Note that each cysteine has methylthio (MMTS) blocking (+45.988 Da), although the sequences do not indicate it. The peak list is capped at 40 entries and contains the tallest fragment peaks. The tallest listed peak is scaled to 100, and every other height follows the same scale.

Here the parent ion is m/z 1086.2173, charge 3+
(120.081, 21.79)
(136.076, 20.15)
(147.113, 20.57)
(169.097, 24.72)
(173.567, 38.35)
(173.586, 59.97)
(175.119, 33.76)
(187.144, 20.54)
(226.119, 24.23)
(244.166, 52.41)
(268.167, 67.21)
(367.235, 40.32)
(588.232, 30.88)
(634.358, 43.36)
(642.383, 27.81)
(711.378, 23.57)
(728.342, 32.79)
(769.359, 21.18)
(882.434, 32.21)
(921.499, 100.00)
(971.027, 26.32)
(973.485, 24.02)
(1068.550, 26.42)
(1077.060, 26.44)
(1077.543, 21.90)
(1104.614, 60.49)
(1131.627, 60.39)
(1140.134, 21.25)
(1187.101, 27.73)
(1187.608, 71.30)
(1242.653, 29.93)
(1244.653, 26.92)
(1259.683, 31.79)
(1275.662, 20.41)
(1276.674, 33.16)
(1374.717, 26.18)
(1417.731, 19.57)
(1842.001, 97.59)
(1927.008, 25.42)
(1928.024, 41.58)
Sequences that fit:
* TIGCNAVSWAPAVVPGSLIDQPSGQKPNYIK (90%)
Mods: only the fixed ones
Elemental formula: C145H230N38O43S2
Share of listed intensity explained: 59%
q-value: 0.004
Protein: Protein SEC13 homolog (Sec13, Q9D1M0)
Species: Mus musculus
Fragment annotation:
(120.081, 21.79) [none]
(136.076, 20.15) [immonium Y]
(147.113, 20.57) [y1]
(169.097, 24.72) [int. AP]
(173.567, 38.35) [none]
(173.586, 59.97) [none]
(175.119, 33.76) [none]
(187.144, 20.54) [a2]
(226.119, 24.23) [int. QP]
(244.166, 52.41) [a3]
(268.167, 67.21) [int. PAV]
(367.235, 40.32) [int. PAVV]
(588.232, 30.88) [b6-H2O]
(634.358, 43.36) [y5]
(642.383, 27.81) [none]
(711.378, 23.57) [none]
(728.342, 32.79) [none]
(769.359, 21.18) [none]
(882.434, 32.21) [none]
(921.499, 100.00) [y17++]
(971.027, 26.32) [y18++]
(973.485, 24.02) [none]
(1068.550, 26.42) [none]
(1077.060, 26.44) [none]
(1077.543, 21.90) [none]
(1104.614, 60.49) [y21++]
(1131.627, 60.39) [y10]
(1140.134, 21.25) [y22++]
(1187.101, 27.73) [none]
(1187.608, 71.30) [none]
(1242.653, 29.93) [y11-NH3]
(1244.653, 26.92) [none]
(1259.683, 31.79) [y11]
(1275.662, 20.41) [none]
(1276.674, 33.16) [y24++]
(1374.717, 26.18) [y12]
(1417.731, 19.57) [b28++]
(1842.001, 97.59) [y17]
(1927.008, 25.42) [none]
(1928.024, 41.58) [none]

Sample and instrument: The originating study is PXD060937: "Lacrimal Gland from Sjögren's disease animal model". The sample is from Mus musculus. Experimental condition: material: lacrimal gland; strain: NOR/LtJ (NOD-derived); health: Sjögren's disease model (dry eye); time: 38 weeks of age; extract: urea lysate, S-Trap tryptic digest. Protein cleavage by trypsin. Fragment spectra were generated by HCD and measured on Orbitrap Fusion ETD.